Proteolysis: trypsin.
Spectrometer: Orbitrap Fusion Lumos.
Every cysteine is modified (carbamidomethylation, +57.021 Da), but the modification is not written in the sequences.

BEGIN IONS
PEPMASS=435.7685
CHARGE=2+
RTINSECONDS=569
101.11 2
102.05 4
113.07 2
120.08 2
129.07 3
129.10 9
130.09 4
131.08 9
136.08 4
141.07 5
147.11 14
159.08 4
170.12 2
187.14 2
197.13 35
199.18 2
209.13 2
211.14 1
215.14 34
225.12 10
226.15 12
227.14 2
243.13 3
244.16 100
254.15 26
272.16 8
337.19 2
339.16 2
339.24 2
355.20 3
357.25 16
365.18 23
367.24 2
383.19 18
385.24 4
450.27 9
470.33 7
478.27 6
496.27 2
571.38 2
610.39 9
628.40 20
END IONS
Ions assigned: 101.11 K immonium | 102.05 a1+ | 129.10 y1-H2O+ | 130.09 y1-NH3+ | 131.08 internal-GT-CO | 141.07 internal-GT-H2O | 147.11 y1+ | 159.08 internal-GT | 211.14 internal-IP | 215.14 a2+ | 225.12 b2-H2O+ | 226.15 y2-H2O+ | 227.14 y2-NH3+ | 243.13 b2+ | 244.16 y2+ | 272.16 a3+ | 339.24 y3-H2O+ | 357.25 y3+ | 383.19 b4-H2O+ | 385.24 internal-LGTL | 470.33 y4+ | 496.27 b5-H2O+ | 571.38 y5+ | 610.39 y6-H2O+ | 628.40 y6+
ID: ELGTLIPK (very strong, 99%)
PTMs: none
Elemental formula: C40H71N9O12
Calculated mass: 869.5222 Da
Explained intensity: 70%
Precursor neutral mass: 869.522 Da
Order not fixed by the main ion series: E1-L2